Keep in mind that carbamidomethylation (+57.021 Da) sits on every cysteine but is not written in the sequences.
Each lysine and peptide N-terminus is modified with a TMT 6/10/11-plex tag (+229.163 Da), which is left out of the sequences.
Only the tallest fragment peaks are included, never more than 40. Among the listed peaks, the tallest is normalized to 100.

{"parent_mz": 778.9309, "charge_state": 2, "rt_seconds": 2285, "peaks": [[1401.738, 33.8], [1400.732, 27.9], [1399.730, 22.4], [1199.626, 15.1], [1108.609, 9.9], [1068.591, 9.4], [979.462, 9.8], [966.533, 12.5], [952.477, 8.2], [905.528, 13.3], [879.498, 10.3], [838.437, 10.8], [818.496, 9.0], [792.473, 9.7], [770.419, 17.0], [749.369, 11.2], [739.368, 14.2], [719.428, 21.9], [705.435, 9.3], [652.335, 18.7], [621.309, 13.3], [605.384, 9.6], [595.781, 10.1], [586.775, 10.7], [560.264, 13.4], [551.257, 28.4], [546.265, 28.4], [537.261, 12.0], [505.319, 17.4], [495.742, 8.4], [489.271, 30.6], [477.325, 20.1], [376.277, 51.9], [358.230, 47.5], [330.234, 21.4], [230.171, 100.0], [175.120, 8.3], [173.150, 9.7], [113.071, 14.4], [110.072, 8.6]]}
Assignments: y1 at 376.277, y2 at 477.325, y3 at 605.384, y4 at 719.428, y5 at 818.496, y6 at 905.528, y7 at 1068.591, y8 at 1199.626, b1 at 358.230, b2 at 489.271, b3 at 652.335, b4 at 739.368, b5 at 838.437, b6 at 952.477, a1 at 330.234, precursor-NH3(2+) at 770.419, intact tag at 230.171
Peptide candidates:
1) QMYSVNQTK (confidence 99%)
PTMs: only the fixed ones | Molecular formula: C62[13C]8H115N15[15N]2O20S | Calculated monoisotopic mass: 1555.8434 Da | Precursor mass error: +2.5 ppm | Bonds covered: 8 of 8 | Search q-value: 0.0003 | Protein match: 1-phosphatidylinositol 4,5-bisphosphate phosphodiesterase gamma (plcg2, I3JX91) | Position in protein: 169-177 | Organism: Oreochromis niloticus | Measured neutral mass: 1555.847 Da | Residues whose order the peaks leave open: none

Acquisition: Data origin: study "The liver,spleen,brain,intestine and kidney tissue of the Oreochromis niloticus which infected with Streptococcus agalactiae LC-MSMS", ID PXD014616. The sample is from Oreochromis niloticus niloticus. Sample details: fraction: 5. The digestion used trypsin. These are HCD spectra acquired on Q Exactive.